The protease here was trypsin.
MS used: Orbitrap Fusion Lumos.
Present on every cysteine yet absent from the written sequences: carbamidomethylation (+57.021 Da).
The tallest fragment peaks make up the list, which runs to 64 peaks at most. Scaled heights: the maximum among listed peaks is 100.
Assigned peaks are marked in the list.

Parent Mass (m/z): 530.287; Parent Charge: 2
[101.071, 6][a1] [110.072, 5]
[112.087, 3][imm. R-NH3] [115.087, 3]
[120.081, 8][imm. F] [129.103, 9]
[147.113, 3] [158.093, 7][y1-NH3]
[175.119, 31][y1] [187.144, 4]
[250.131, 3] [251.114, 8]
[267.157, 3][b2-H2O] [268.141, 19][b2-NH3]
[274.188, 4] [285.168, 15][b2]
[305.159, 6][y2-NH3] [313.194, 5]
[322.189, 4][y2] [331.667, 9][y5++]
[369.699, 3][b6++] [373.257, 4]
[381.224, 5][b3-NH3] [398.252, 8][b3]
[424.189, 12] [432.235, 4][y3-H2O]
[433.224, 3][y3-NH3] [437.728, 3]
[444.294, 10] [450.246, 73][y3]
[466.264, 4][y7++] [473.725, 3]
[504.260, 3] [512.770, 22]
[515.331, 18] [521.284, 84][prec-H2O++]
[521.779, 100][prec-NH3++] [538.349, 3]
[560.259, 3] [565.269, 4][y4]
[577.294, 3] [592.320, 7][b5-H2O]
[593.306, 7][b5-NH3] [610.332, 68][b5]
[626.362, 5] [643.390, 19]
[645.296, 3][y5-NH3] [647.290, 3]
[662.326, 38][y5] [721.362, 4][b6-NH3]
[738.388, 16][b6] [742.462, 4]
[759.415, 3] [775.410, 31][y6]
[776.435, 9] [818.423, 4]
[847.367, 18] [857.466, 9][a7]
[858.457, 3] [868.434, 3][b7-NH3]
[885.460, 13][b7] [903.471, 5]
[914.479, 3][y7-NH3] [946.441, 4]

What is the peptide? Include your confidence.
QRLPDQFR
Estimated confidence: 0.99
Likely interfering peptide: VHHDASEAVQAAVVR (3+, m/z 530.28): y2 274.188; y3 373.257; y4 444.294; y5 515.331; b5 560.259; y6 643.390; b6 647.290; y7 742.462; b8 847.367; b9 946.441